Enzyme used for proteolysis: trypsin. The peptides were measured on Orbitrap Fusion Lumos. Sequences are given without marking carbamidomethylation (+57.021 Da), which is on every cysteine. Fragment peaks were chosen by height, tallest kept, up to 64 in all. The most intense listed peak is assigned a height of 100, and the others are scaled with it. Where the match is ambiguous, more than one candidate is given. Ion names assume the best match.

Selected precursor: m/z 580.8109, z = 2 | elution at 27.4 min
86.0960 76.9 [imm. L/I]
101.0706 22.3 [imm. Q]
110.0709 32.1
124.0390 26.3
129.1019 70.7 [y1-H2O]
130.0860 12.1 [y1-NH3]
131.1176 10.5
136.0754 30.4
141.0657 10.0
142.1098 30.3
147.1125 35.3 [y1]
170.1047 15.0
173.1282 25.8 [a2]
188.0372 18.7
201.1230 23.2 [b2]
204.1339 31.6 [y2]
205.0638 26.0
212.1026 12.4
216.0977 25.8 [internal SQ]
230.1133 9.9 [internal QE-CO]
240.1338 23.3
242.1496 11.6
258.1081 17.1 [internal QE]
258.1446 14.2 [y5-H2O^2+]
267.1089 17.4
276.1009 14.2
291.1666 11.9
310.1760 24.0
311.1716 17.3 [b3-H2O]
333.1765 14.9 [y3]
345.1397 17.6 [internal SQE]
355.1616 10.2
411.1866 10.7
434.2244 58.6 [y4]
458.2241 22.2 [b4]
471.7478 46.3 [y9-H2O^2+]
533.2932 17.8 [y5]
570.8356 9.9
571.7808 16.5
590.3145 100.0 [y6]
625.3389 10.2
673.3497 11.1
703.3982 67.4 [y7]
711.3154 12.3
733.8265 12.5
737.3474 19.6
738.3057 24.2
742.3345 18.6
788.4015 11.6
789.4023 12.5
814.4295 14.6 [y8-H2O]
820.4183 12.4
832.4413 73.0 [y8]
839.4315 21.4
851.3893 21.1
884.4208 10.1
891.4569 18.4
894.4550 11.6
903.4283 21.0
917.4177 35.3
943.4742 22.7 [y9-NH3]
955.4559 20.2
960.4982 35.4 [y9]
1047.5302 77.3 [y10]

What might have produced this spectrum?
1. ISQELGVTEGK: very strong, 99%
Probable co-eluting peptide: GM[Oxidation]AFGM[Oxidation]EIGSK (2+, m/z 580.26): b2 205.0638, b3 276.1009, y3 291.1666, y7 737.3474, y8 884.4208, y9 955.4559